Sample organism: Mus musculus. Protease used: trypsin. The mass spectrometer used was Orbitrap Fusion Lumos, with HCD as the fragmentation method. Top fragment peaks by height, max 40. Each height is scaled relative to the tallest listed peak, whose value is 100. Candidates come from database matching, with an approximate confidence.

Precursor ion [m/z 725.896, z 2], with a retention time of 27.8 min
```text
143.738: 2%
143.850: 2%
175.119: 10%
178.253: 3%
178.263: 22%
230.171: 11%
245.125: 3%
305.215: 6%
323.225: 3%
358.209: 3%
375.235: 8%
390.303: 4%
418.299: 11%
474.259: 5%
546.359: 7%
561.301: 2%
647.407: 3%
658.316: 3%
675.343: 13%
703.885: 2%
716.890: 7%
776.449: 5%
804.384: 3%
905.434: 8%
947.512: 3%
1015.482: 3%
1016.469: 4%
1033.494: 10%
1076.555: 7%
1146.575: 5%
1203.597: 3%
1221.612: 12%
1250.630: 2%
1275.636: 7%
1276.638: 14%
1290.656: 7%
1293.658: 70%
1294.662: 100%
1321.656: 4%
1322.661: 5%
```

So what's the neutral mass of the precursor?
A neutral mass of 1449.777 Da follows from (m/z − 1.00728) × 2.

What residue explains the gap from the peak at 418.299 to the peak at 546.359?
Spacing 128.060 -> glutamine (Q), residue mass 128.059.

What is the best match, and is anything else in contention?
[+304.2071]-LQTENGELSR (high)

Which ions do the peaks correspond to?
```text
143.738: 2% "unknown"
143.850: 2% "unknown"
175.119: 10% "y1"
178.253: 3% "unknown"
178.263: 22% "unknown"
230.171: 11% "unknown"
245.125: 3% "y2-17"
305.215: 6% "whole tag"
323.225: 3% "unknown"
358.209: 3% "y3-17"
375.235: 8% "y3"
390.303: 4% "a1"
418.299: 11% "b1"
474.259: 5% "unknown"
546.359: 7% "b2"
561.301: 2% "y5"
647.407: 3% "b3"
658.316: 3% "y6-17"
675.343: 13% "y6"
703.885: 2% "unknown"
716.890: 7% "precursor-18^2+"
776.449: 5% "b4"
804.384: 3% "y7"
905.434: 8% "y8"
947.512: 3% "b6"
1015.482: 3% "y9-18"
1016.469: 4% "y9-17"
1033.494: 10% "y9"
1076.555: 7% "b7"
1146.575: 5% "unknown"
1203.597: 3% "unknown"
1221.612: 12% "unknown"
1250.630: 2% "unknown"
1275.636: 7% "unknown"
1276.638: 14% "unknown"
1290.656: 7% "unknown"
1293.658: 70% "unknown"
1294.662: 100% "unknown"
1321.656: 4% "unknown"
1322.661: 5% "unknown"
```

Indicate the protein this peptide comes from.
Myosin-7 (Myh7, Q91Z83), residues 1280 to 1289.